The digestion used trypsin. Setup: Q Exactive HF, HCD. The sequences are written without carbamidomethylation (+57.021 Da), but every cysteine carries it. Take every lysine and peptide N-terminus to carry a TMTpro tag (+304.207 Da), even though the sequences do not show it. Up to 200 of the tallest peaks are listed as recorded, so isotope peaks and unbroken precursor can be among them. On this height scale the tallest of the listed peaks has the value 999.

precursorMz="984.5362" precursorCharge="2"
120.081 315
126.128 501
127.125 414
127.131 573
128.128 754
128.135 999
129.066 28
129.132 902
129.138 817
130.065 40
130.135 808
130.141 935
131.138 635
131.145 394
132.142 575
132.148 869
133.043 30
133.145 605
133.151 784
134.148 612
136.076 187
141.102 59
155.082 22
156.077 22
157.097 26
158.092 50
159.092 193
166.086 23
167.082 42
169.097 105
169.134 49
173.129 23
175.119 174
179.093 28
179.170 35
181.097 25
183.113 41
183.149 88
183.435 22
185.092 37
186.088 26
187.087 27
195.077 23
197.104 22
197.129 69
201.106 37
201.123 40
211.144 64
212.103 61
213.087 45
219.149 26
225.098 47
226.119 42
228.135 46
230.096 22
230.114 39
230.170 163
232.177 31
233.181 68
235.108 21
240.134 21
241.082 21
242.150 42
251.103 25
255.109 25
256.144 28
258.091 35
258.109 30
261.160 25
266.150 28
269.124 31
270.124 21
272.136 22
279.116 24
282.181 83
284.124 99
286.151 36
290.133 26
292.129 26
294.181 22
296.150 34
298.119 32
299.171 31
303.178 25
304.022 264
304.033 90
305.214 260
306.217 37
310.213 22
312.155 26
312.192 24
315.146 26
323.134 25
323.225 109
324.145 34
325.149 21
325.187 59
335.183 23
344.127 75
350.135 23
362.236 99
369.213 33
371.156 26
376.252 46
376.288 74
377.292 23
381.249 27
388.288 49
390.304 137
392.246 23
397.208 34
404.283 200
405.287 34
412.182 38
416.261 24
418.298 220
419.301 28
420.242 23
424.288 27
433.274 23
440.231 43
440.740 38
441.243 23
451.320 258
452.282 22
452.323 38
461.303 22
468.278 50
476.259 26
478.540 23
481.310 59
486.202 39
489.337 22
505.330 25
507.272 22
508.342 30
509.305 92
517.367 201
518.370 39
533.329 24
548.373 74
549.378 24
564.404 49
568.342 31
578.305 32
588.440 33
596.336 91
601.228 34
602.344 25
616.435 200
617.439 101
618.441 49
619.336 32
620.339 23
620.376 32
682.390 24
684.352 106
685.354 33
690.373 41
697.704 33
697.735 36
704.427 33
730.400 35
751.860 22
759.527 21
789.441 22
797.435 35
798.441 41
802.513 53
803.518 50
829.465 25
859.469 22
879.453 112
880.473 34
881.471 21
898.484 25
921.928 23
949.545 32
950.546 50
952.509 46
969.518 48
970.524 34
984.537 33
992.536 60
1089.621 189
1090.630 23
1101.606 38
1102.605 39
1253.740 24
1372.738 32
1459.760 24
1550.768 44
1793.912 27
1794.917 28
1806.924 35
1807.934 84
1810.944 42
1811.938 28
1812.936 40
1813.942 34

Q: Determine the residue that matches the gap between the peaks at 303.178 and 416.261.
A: The separation is 113.083, consistent with leucine or isoleucine (L/I) at residue mass 113.084.

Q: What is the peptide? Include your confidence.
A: GFSPADIFVQWLQR
Match confidence: 0.99
Lower-ranked matches: none

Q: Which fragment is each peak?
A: 120.081 Imm-F, 126.128 reporter, 127.125 reporter, 127.131 reporter, 128.128 reporter, 128.135 reporter, 129.132 reporter, 129.138 reporter, 130.135 reporter, 130.141 reporter, 131.138 reporter, 131.145 reporter, 132.142 reporter, 132.148 reporter, 133.145 reporter, 133.151 reporter, 134.148 reporter, 158.092 y1-17, 159.092 Imm-W, 175.119 y1, 284.124 internal-PAD, 286.151 y2-17, 303.178 y2, 305.214 tag ion, 306.217 tag ion iso1, 362.236 b1, 371.156 internal-SPAD, 397.208 internal-PADI, 416.261 y3, 481.310 a2, 509.305 b2, 568.342 a3, 596.336 b3, 602.344 y4, 730.400 y5, 829.465 y6, 879.453 b6, 984.537 parent^2+, 992.536 b7, 1089.621 y8, 1090.630 y8 iso1, 1372.738 y11, 1459.760 y12

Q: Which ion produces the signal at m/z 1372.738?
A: The peak at m/z 1372.738 is the ion y11, which here means the last 11 residues (PADIFVQWLQR), charge 1+.